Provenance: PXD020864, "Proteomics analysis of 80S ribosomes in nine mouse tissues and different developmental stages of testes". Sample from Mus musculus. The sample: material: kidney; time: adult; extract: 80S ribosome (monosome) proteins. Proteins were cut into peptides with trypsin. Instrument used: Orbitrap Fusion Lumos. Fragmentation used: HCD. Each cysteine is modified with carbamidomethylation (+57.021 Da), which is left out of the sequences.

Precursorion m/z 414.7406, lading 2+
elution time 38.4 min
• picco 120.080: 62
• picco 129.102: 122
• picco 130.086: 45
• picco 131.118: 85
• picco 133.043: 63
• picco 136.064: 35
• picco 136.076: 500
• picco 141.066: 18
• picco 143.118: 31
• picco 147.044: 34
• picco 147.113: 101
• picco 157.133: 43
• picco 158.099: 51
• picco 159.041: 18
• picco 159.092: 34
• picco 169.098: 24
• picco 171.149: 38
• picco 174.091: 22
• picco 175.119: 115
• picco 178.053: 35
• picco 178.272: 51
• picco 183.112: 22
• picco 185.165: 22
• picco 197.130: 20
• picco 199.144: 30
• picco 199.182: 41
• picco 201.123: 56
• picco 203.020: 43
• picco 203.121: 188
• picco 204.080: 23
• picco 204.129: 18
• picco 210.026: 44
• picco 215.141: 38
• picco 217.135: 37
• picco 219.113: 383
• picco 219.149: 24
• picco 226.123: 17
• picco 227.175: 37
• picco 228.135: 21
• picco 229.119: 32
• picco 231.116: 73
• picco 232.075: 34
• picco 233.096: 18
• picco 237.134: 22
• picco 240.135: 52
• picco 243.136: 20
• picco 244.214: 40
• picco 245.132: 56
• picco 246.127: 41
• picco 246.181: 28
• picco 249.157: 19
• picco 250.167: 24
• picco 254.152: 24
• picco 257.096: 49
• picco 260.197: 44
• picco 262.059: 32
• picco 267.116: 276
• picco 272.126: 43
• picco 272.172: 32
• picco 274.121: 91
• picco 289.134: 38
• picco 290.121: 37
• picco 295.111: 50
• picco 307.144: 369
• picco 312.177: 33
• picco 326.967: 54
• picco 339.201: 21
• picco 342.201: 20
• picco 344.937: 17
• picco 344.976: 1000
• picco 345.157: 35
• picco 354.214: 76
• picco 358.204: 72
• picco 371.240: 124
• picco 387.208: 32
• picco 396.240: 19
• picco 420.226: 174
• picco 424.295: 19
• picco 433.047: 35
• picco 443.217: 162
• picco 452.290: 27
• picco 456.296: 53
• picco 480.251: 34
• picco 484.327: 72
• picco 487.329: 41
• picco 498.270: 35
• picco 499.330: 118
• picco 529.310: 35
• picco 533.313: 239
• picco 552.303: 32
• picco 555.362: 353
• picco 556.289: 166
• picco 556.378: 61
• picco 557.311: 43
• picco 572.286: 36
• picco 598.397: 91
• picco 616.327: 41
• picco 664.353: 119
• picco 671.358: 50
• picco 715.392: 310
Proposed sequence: ICAIPRV (0.60); or another sequence or form (0.40)
Measured neutral mass: 827.467 Da
Annotation:
371.24	y3 +PRV
484.33	y4 +I
555.36	y5 +A
715.39	y6 +C
358.20	y6^2
274.12	b2 +IC
345.16	b3 +A
354.21	y3-NH3
246.13	a2
133.04	imm. C(cam)